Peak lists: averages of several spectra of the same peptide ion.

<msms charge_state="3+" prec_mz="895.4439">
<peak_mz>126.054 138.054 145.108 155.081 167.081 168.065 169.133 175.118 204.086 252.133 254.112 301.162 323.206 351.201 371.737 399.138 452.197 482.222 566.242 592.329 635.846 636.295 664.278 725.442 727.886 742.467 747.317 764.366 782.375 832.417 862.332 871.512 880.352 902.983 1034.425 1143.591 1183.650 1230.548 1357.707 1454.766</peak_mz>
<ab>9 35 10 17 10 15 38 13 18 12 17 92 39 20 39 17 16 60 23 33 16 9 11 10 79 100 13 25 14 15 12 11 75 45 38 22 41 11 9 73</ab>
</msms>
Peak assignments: 145.108 is tag ion, 155.081 is internal PG, 175.118 is y1, 252.133 is internal PGP, 301.162 is b2-H3PO4, 323.206 is y4++, 351.201 is internal PGPV, 371.737 is y5++, 399.138 is b2, 482.222 is internal PPATD, 592.329 is y9++, 635.846 is y10++, 636.295 is internal PSQEPP, 664.278 is b5, 725.442 is y5-NH3, 727.886 is y12++, 742.467 is y5, 747.317 is b6-H2O, 782.375 is b7-H3PO4, 871.512 is y6, 880.352 is b7, 902.983 is y16++, 1034.425 is b9, 1143.591 is y21++, 1183.650 is y9, 1230.548 is b11, 1357.707 is y11, 1454.766 is y12
Sequence: [+144.1021]-SS[+79.9663]PPATDPGPVPSSPSQEPPTK[+144.1021]R
Probability: 0.75
Alternative assignments: [+144.1021]-S[+79.9663]SPPATDPGPVPSSPSQEPPTK[+144.1021]R (prob. 0.25)
The doubt is over which residue is modified.
Protein match: UBX domain-containing protein 1 (Ubxn1, Q922Y1) | Species: Mus musculus

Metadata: The sample under study is from Mus musculus. Fragmentation by HCD.